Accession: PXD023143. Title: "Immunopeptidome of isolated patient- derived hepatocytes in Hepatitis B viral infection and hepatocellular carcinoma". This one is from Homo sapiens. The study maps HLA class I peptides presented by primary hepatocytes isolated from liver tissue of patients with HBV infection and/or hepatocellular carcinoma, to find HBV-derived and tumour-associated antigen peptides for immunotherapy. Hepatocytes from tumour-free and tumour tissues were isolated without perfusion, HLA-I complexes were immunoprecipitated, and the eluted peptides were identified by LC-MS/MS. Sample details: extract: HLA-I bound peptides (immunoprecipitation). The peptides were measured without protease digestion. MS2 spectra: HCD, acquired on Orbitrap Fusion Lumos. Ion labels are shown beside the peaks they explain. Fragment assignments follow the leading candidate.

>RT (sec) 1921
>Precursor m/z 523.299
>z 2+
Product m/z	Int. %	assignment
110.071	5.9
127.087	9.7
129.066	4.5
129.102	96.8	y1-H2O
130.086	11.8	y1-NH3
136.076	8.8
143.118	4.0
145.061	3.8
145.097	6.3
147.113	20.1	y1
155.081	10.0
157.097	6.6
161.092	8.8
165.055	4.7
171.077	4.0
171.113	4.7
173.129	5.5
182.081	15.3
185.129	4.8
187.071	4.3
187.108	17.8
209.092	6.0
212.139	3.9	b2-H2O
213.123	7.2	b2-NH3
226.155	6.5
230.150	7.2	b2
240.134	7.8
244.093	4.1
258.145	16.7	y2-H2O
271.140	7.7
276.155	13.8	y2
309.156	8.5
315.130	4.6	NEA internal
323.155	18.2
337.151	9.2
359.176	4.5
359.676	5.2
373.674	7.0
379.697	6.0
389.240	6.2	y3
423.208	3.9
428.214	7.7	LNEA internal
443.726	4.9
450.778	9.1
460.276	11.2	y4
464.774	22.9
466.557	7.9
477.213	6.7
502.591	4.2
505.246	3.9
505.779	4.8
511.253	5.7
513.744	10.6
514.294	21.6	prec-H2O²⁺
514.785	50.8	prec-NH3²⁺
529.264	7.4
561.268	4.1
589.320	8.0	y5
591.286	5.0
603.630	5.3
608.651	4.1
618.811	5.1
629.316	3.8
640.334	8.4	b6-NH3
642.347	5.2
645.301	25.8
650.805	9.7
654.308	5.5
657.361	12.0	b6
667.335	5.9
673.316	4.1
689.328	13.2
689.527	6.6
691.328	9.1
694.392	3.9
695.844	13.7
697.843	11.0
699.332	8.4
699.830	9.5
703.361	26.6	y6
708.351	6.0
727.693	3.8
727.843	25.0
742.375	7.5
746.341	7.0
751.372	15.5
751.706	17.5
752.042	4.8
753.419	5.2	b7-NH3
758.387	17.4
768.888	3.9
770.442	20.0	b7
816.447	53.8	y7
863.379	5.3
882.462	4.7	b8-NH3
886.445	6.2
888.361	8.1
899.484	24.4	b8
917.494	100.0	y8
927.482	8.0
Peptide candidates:
- KTLNEAIEK (very strong, 99%)
Mods: none | Monoisotopic mass: 1044.5815 Da | From protein: Cap-specific mRNA (nucleoside-2'-O-)-methyltransferase 2 (CMTR2, Q8IYT2) | Residues: 517-525 | Order not fixed by the main ion series: none